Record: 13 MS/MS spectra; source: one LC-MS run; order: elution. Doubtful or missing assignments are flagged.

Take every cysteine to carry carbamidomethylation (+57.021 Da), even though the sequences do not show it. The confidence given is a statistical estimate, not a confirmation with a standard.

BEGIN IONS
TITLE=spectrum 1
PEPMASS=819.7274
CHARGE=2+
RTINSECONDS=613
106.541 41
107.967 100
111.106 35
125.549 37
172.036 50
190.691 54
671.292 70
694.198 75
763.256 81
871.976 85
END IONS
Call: unknown

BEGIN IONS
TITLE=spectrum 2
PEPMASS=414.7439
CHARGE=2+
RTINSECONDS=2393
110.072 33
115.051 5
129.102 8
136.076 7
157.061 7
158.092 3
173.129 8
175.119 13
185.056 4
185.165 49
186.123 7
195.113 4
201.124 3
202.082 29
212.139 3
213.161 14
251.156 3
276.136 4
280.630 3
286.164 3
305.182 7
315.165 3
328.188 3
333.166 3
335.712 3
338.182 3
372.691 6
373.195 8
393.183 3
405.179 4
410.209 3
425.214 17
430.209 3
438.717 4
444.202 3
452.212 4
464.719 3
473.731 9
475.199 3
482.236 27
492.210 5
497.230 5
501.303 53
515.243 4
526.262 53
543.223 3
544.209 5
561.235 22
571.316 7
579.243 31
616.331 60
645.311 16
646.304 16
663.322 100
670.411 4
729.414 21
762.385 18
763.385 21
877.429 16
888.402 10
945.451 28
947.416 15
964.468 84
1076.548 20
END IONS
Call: unassigned
Seems to contain ions of: KM(ox)ESSLSNVHTSYR/4 at m/z 414.45, with 175.119 (y1), 276.136 (b2), 338.182 (y2), 405.179 (b3), 425.214 (y3), 492.210 (b4), 526.262 (y4), 579.243 (b5), 663.322 (y5), 762.385 (y6), 1076.548 (y9)

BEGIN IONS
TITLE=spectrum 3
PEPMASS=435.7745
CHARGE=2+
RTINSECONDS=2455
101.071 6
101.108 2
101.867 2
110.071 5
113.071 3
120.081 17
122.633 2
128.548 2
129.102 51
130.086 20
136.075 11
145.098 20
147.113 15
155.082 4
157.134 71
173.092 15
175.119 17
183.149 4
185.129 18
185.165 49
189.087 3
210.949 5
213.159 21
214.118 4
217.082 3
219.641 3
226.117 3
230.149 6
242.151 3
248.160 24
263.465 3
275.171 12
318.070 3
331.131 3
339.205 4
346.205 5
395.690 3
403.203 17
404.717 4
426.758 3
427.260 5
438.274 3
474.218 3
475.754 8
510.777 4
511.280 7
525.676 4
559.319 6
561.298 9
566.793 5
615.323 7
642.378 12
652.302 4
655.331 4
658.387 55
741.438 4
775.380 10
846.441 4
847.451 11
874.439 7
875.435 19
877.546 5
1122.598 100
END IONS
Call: VIVNVAGAK - 0.80
Matched peaks: 658.387 (y7), 129.102 (y1-H2O), 185.165 (a2), 213.159 (b2), 130.086 (y1-NH3), 147.113 (y1), 275.171 (y3), 559.319 (y6), 346.205 (y4), 427.260 (prec-NH3²⁺), 101.108 (imm(K))

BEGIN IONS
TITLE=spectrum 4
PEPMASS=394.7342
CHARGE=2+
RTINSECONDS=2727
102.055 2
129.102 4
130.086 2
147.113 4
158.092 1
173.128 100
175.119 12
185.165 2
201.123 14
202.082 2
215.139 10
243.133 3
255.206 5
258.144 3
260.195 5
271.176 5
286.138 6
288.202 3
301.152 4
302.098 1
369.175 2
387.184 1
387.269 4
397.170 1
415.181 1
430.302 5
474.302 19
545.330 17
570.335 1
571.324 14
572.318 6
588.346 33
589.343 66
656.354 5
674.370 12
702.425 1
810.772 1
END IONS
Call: SLNSVLR - 0.95
Calculated monoisotopic mass: 787.4552 Da
Taxon: Drosophila melanogaster
Order not fixed by the main ion series: S1-L2
Matched peaks: 173.128 (a2), 588.346 (y5), 474.302 (y4), 571.324 (y5-NH3), 201.123 (b2), 175.119 (y1), 271.176 (y2-NH3), 387.269 (y3), 301.152 (int. NSV), 288.202 (y2), 202.082 (int. NS), 570.335 (y5-H2O), 158.092 (y1-NH3)

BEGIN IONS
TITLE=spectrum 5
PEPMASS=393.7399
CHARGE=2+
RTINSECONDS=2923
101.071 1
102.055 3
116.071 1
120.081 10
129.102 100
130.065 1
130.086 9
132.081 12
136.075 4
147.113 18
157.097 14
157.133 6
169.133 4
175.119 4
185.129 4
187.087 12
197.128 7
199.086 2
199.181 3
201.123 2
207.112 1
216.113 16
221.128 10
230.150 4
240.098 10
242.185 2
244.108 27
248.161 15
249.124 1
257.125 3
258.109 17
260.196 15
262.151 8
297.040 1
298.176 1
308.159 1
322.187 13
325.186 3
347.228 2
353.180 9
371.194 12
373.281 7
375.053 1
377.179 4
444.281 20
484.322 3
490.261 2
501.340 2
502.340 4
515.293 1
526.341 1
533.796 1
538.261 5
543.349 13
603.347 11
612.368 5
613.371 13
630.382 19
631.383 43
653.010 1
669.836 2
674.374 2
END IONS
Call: KDPVVTK - 0.65
Matched peaks: 129.102 (y1-H2O), 147.113 (y1), 248.161 (y2), 543.349 (y5), 130.086 (y1-NH3), 230.150 (y2-H2O), 347.228 (y3)

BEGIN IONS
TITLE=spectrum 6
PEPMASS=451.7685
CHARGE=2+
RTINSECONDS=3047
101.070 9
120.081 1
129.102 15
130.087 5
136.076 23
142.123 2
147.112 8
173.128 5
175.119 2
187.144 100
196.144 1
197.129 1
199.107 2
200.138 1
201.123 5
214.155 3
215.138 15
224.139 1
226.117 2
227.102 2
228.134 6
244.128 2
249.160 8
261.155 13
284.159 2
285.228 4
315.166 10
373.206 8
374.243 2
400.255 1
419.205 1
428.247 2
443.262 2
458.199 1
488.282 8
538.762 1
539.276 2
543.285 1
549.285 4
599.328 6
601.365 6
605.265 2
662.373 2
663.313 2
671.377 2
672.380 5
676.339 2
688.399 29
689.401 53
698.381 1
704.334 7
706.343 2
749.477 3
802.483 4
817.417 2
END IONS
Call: TLSLNLNK - 0.98
Calculated monoisotopic mass: 901.5233 Da
Taxon: Drosophila melanogaster
Order not fixed by the main ion series: T1-L2
Matched peaks: 187.144 (a2), 688.399 (y6), 215.138 (b2), 129.102 (y1-H2O), 261.155 (y2), 315.166 (int. SLN), 488.282 (y4), 147.112 (y1), 228.134 (int. LN), 601.365 (y5), 130.087 (y1-NH3), 201.123 (int. LS), 173.128 (int. LS-CO), 671.377 (y6-NH3), 244.128 (y2-NH3), 374.243 (y3), 428.247 (int. LSLN), 284.159 (b3-H2O), 197.129 (b2-H2O), 200.138 (int. LN-CO)

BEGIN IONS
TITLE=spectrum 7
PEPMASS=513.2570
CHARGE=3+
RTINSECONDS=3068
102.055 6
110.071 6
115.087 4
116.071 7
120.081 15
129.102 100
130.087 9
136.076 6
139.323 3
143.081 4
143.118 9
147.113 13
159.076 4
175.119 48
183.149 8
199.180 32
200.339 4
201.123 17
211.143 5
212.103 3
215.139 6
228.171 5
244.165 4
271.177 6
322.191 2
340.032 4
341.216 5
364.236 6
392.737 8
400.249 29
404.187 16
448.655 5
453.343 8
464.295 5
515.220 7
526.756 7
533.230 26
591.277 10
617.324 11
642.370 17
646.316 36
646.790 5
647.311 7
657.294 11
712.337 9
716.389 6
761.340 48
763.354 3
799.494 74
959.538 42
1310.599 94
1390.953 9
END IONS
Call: unidentified

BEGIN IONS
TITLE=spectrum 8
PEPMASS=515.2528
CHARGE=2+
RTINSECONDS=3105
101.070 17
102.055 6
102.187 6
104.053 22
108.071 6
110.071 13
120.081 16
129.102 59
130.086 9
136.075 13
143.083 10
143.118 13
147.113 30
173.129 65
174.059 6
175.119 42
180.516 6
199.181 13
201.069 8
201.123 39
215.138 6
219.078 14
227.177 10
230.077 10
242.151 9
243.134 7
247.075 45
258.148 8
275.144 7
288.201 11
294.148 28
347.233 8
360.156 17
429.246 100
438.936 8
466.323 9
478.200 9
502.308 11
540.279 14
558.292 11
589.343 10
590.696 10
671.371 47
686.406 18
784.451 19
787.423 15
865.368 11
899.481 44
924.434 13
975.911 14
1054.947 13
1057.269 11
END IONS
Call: no peptide assigned

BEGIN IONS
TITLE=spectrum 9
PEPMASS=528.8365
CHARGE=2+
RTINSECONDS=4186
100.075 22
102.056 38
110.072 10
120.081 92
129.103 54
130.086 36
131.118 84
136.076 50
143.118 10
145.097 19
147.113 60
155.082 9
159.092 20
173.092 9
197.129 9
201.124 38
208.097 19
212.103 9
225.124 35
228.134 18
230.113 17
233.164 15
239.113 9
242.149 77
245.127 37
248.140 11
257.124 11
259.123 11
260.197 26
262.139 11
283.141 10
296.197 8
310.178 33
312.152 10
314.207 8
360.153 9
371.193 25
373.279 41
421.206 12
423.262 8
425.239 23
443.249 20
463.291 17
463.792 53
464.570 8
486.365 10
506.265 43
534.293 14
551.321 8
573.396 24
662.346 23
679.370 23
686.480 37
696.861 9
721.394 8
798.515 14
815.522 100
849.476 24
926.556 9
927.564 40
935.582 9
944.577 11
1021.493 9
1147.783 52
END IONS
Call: not identified

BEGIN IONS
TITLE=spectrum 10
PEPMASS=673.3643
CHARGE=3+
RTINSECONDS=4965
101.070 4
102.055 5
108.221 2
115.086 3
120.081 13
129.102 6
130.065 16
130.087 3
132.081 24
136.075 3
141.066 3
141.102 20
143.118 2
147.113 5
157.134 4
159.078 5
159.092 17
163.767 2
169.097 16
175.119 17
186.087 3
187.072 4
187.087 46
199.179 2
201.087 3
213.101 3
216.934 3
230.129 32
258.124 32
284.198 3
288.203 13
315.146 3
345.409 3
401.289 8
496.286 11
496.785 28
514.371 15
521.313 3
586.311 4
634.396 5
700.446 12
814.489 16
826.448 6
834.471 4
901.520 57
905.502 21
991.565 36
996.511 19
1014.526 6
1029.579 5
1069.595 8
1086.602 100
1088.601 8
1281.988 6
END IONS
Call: unknown

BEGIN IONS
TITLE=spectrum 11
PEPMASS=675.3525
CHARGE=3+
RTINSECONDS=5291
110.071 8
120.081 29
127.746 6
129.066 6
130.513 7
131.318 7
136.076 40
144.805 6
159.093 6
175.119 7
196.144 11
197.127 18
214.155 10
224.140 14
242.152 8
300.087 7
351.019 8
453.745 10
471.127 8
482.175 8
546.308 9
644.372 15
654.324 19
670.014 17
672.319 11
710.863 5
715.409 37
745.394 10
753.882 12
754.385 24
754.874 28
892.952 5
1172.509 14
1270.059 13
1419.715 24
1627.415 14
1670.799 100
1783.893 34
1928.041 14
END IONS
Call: QLIYSLCFFHAVIQER - 0.90
Calculated monoisotopic mass: 2023.0350 Da
Taxon: Drosophila melanogaster
Order not fixed by the main ion series: Q1-L2, I3-Y4, L6-H10, V12-E15
Matched peaks: 136.076 (imm(Y)), 715.409 (y6), 120.081 (imm(F)), 1419.715 (y11), 644.372 (y5), 224.140 (b2-H2O), 753.882 (y12²⁺), 214.155 (a2), 242.152 (b2), 110.071 (imm(H)), 175.119 (y1)

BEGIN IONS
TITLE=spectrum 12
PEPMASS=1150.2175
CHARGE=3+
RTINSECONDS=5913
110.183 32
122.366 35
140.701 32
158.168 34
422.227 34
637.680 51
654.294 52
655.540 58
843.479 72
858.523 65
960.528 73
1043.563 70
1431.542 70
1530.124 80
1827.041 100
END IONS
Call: unassigned

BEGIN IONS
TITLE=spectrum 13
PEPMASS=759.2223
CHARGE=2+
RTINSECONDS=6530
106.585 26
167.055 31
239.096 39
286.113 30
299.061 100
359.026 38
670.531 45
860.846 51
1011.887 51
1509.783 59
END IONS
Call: unassigned

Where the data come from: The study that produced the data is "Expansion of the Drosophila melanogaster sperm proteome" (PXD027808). Organism of origin: Drosophila melanogaster. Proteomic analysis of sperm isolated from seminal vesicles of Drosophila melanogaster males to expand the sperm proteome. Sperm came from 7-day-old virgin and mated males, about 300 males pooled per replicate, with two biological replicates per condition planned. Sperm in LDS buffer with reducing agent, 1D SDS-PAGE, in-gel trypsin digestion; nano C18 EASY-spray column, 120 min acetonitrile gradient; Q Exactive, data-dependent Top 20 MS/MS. Sample conditions: strain: w1118; material: sperm from seminal vesicles; time: 7 days old; medium: cornmeal medium. Proteins were subjected to digestion with trypsin. The mass spectrometer was Q Exactive.